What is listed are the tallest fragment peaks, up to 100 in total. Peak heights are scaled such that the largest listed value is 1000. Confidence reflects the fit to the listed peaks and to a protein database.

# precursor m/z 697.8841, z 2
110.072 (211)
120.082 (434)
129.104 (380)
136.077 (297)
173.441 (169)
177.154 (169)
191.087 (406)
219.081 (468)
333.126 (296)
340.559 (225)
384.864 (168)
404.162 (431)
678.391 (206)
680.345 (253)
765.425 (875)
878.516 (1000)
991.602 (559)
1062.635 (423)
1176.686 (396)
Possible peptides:
#1 M[+15.9949]ANALISFISGVR: secure, 99%
Modified residues: oxidation on M1
Matched intensity: 75%
Peaks accounted for: y6 at 678.391, y7 at 765.425, y8 at 878.516, y9 at 991.602, y10 at 1062.635, y11 at 1176.686, b2 at 219.081, b3 at 333.126, b4 at 404.162, a2 at 191.087, imm F at 120.082

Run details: Sample conditions: material: cells; genotype: wild type; treatment: electron donor: methanol; dose: 20 mM; medium: sulfate basal medium with cobalt and vitamin B12; time: mid-exponential phase. Digest: trypsin. These are HCD spectra acquired on Orbitrap Exploris 480.